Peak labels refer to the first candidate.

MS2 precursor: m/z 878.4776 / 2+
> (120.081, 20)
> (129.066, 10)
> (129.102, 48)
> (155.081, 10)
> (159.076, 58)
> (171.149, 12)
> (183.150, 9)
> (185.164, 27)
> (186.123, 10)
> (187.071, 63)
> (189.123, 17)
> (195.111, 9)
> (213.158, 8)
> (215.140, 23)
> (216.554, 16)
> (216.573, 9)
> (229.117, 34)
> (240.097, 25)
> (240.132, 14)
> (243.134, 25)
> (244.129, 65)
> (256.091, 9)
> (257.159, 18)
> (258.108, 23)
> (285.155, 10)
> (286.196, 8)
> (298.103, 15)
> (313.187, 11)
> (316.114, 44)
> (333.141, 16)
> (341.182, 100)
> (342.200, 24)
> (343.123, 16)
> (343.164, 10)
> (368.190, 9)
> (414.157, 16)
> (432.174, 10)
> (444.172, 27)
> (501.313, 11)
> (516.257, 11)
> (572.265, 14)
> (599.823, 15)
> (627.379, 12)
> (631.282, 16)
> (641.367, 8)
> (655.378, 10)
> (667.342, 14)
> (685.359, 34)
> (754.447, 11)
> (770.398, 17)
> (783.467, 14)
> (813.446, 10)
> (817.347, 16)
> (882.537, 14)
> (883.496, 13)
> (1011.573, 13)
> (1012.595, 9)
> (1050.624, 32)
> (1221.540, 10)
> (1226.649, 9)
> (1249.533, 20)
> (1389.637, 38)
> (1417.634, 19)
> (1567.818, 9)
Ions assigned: 189.123: y2, 187.071: b2, 316.114: b3, 444.172: b4, 572.265: b5, 685.359: b6, 813.446: b7, 1226.649: b12, 1567.818: b15, 298.103: b3-H2O, 667.342: b6-H2O, 159.076: a2, 240.097: internal EAG-H2O, 258.108: internal EAG, 285.155: internal AGGV, 313.187: internal GGVV, 342.200: internal VEL
Suggested sequence: DAEQKIKEAGGVVELVA
Certainty: 0.99
Lower-ranked matches: none
Theoretical neutral mass: 1754.9414 Da; Bonds covered: 8 of 16; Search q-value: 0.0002; Order not shown by the fragments: D1-A2, E8-V12, V13-L15, V16-A17

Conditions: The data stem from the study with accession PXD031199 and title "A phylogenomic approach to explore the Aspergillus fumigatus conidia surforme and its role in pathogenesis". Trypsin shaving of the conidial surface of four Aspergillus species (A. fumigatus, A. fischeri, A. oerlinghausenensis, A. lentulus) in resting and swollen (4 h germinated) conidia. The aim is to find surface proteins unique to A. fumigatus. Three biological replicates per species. The digesting enzyme was trypsin. Acquired on Q Exactive HF.